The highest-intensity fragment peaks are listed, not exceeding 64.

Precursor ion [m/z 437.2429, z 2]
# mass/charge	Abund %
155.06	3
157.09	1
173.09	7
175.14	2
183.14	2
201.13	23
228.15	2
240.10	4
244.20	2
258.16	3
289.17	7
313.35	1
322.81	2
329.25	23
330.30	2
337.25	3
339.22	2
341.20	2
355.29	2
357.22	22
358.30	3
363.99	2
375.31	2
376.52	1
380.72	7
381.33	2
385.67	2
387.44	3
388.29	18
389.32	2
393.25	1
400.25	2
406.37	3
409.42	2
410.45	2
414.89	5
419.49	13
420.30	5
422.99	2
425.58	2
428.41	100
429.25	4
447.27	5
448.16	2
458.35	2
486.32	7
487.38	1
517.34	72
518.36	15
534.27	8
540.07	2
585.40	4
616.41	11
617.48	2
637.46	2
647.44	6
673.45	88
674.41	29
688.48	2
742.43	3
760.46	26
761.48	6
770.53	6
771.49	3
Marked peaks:
289.17 y2 +NR
388.29 y3 +V
517.34 y4 +E
616.41 y5 +V
673.45 y6 +G
337.25 y6 2+
760.46 y7 +S
380.72 y7 2+
201.13 b2 +LS
258.16 b3 +G
357.22 b4 +V
486.32 b5 +E
585.40 b6 +V
742.43 y7-H2O
240.10 b3-H2O
173.09 a2
329.25 a4
428.41 precursor-H2O 2+
358.30 b4 iso1
389.32 y3 iso1
487.38 b5 iso1
518.36 y4 iso1
617.48 y5 iso1
674.41 y6 iso1
761.48 y7 iso1
Call: LSGVEVNR
Reliability: 99%
Modified residues: none; Formula: C36H64N12O13; Calculated monoisotopic mass: 872.4716 Da; Intensity explained: 81%; Backbone bonds with an ion: 6 of 7; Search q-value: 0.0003; Species: Clostridioides difficile; Measured neutral mass: 872.471 Da; Residues whose order the peaks leave open: N7-R8

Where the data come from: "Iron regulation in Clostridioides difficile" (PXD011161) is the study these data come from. organism=Clostridioides difficile 050-P50-2011. Conditions of this sample: material: cells (cytoplasmic proteome); genotype: wild type; treatment: high iron; dose: 15 µM iron; time: exponential growth phase; medium: Clostridium difficile minimal medium (CDMM). The proteins were cleaved with trypsin. Acquisition: CID on LTQ Orbitrap Elite. Fragment masses are of low resolution, good to about 0.5 m/z.